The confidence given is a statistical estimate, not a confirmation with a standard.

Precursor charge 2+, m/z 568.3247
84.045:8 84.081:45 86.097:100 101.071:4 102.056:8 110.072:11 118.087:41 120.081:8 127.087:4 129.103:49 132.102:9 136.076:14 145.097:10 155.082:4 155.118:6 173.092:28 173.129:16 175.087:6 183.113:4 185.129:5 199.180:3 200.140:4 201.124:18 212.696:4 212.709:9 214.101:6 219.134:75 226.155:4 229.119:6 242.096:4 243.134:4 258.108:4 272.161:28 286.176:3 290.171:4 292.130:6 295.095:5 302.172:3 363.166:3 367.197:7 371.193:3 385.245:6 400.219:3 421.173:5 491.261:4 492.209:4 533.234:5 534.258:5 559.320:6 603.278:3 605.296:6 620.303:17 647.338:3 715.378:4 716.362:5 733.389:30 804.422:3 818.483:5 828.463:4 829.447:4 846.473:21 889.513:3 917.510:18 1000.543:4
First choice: KAYQELLATV, high
Mods: none
Monoisotopic mass: 1134.6285 Da
Error: +5.6 ppm
Bond coverage: 7 of 9
From protein: Protein timeless homolog (TIMELESS, Q9UNS1)
Location: 441-450
Protein's organism: Homo sapiens
Precursor neutral mass: 1134.635 Da
Assigned peaks: 118.087: y_1, 219.134: y_2, 290.171: y_3, 200.140: b_2, 491.261: b_4, 620.303: b_5, 733.389: b_6, 367.197: b_6 2+, 846.473: b_7, 917.510: b_8, 201.124: y_2-H2O, 272.161: y_3-H2O, 385.245: y_4-H2O, 183.113: b_2-NH3, 603.278: b_5-NH3, 715.378: b_6-H2O, 716.362: b_6-NH3, 828.463: b_7-H2O, 829.447: b_7-NH3, 1000.543: b_9-H2O, 818.483: a_7, 889.513: a_8, 559.320: parent-H2O 2+, 145.097: int(AT-CO), 155.082: int(AT-H2O), 173.092: int(AT), 185.129: int(LA), 243.134: int(EL), 258.108: int(QE), 286.176: int(LAT), 292.130: int(YQ), 363.166: int(AYQ), 371.193: int(QEL), 421.173: int(YQE), 492.209: int(AYQE), 534.258: int(YQEL), 84.045: Imm-E-H2O, 84.081: Imm-K-NH3, 86.097: Imm-L/I, 101.071: Imm-Q, 102.056: Imm-E, 136.076: Imm-Y

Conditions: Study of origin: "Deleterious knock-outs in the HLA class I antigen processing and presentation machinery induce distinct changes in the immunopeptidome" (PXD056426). Derived from Homo sapiens. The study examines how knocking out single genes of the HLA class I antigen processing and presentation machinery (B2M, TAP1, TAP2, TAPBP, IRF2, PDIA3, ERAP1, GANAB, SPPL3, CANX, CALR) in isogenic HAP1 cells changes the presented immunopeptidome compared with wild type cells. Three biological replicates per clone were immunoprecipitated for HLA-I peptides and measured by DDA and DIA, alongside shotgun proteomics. Prep note: protease digestion skipped. Instrument = Q Exactive HF; fragmentation = HCD.